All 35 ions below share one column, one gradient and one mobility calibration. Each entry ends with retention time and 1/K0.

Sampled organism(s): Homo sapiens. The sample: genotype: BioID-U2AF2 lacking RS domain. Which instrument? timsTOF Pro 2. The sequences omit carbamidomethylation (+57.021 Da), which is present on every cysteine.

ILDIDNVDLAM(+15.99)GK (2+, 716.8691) RT 71.2 min; 1/K0 = 1.017
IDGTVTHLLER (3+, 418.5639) RT 56.9 min; 1/K0 = 0.744
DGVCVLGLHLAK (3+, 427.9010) RT 70.3 min; 1/K0 = 0.787
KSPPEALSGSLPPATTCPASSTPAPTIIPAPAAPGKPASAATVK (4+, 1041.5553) RT 72.1 min; 1/K0 = 1.177
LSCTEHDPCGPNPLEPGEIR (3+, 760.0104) RT 55.3 min; 1/K0 = 0.936
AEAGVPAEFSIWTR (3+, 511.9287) RT 80.0 min; 1/K0 = 0.822
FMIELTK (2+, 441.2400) RT 63.7 min; 1/K0 = 0.809
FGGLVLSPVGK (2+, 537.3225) RT 68.2 min; 1/K0 = 0.878
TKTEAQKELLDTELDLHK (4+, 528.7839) RT 52.4 min; 1/K0 = 0.881
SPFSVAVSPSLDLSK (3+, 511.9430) RT 77.9 min; 1/K0 = 0.860
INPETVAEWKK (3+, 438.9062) RT 48.7 min; 1/K0 = 0.778
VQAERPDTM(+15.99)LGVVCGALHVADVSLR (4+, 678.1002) RT 78.5 min; 1/K0 = 1.011
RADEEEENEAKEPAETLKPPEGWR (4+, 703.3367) RT 52.2 min; 1/K0 = 0.989
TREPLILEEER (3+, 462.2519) RT 47.9 min; 1/K0 = 0.808
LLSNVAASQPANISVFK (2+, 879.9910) RT 73.1 min; 1/K0 = 1.113
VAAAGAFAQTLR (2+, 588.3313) RT 55.9 min; 1/K0 = 0.954
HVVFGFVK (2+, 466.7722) RT 52.8 min; 1/K0 = 0.876
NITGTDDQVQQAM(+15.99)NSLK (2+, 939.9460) RT 53.7 min; 1/K0 = 1.134
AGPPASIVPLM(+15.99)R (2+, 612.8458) RT 59.8 min; 1/K0 = 0.914
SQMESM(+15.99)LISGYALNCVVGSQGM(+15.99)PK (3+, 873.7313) RT 79.9 min; 1/K0 = 1.104
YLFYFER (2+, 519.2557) RT 72.9 min; 1/K0 = 0.870
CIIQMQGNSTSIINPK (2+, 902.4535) RT 66.3 min; 1/K0 = 1.123
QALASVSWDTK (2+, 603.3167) RT 56.0 min; 1/K0 = 0.945
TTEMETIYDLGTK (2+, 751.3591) RT 67.6 min; 1/K0 = 1.064
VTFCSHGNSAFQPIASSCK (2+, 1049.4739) RT 53.7 min; 1/K0 = 1.206
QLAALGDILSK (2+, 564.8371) RT 74.1 min; 1/K0 = 0.913
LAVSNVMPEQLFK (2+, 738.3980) RT 81.6 min; 1/K0 = 1.025
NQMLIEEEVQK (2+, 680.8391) RT 54.6 min; 1/K0 = 0.989
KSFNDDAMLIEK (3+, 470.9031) RT 51.6 min; 1/K0 = 0.794
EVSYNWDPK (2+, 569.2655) RT 50.7 min; 1/K0 = 0.913
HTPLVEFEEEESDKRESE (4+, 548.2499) RT 50.8 min; 1/K0 = 0.839
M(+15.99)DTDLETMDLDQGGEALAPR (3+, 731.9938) RT 73.0 min; 1/K0 = 0.969
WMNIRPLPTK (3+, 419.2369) RT 57.2 min; 1/K0 = 0.811
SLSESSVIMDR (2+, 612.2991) RT 53.0 min; 1/K0 = 0.945
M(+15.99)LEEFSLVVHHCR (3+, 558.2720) RT 54.4 min; 1/K0 = 0.865